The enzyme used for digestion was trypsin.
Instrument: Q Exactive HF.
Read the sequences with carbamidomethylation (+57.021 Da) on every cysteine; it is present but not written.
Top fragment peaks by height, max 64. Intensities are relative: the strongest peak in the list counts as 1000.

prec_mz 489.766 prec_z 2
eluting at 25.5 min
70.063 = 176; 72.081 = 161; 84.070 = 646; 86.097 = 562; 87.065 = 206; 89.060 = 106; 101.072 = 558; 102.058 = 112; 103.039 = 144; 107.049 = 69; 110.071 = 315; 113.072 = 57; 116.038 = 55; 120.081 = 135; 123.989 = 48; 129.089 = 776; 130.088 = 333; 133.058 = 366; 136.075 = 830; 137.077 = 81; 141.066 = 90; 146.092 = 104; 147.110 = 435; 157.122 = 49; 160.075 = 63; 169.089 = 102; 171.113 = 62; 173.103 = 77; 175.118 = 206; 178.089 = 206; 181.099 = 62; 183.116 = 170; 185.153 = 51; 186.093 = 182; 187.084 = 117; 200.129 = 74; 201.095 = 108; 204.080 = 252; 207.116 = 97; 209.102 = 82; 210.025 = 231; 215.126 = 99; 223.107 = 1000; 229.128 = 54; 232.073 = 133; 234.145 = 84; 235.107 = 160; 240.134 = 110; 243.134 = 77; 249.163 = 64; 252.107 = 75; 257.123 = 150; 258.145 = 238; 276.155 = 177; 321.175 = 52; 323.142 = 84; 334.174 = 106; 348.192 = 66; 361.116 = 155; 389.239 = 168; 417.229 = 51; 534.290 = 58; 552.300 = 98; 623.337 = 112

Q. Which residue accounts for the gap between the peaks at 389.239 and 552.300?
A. Peak-to-peak difference 163.061; matches tyrosine (Y), residue mass 163.063.

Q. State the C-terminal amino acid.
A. Lysine (K)

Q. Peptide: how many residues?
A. Peptide length = 9 residues.

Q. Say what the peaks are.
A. 276.155 is y2 +EK, 389.239 is y3 +L, 552.300 is y4 +Y, 623.337 is y5 +A, 257.123 is b3 +AGQ, 130.088 is y1-NH3, 258.145 is y2-H2O, 534.290 is y4-H2O, 101.072 is a2, 229.128 is a3, 334.174 is int(VAY), 348.192 is int(AYL), 72.081 is imm. V, 86.097 is imm. L/I, 136.075 is imm. Y, 137.077 is imm. Y isotope

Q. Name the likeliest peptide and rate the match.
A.
  AGQVAYLEK 99%

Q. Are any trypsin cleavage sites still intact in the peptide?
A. The peptide contains none.

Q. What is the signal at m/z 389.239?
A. The annotation at m/z 389.239 is y3, which stands for the last 3 residues (LEK), charge 1+.

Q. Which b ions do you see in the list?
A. b3.

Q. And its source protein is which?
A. Unconventional myosin-Va (Myo5a, Q99104), residues 752 to 760; number of other genes with the same peptide: 2.